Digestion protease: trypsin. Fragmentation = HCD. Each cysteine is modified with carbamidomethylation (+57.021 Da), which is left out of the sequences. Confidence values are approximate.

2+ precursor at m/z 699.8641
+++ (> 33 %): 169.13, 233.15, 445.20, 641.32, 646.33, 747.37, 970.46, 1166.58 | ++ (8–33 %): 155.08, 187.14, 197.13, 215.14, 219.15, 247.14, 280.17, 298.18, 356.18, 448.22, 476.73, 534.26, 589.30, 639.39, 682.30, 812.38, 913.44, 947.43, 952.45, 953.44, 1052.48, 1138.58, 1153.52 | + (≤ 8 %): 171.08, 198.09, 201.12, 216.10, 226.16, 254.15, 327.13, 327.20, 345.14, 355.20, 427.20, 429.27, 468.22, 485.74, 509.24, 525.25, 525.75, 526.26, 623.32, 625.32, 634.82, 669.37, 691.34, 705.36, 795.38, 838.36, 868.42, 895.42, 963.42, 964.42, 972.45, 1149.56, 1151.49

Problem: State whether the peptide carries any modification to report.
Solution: No, none.

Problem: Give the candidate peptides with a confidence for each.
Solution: {"KGSGDPVGNTGPVTI": "99%"}

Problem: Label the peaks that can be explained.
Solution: 233.15 [y2], 429.27 [y4], 445.20 [b5], 641.32 [b7], 812.38 [b9], 913.44 [b10], 970.46 [b11], 485.74 [b11++], 534.26 [b12++], 1166.58 [b13], 215.14 [y2-H2O], 427.20 [b5-H2O], 623.32 [b7-H2O], 895.42 [b10-H2O], 448.22 [b10-H2O++], 952.45 [b11-H2O], 953.44 [b11-NH3], 476.73 [b11-H2O++], 525.25 [b12-H2O++], 525.75 [b12-NH3++], 1149.56 [b13-NH3], 625.32 [b14-H2O++], 1138.58 [a13], 155.08 [internal GP], 169.13 [internal PV-CO], 197.13 [internal PV], 198.09 [internal NT-H2O], 201.12 [internal VT], 216.10 [internal NT], 254.15 [internal PVG], 280.17 [internal PVT-H2O], 298.18 [internal PVT], 355.20 [internal TGPV], 526.26 [b12-NH3++ M+1]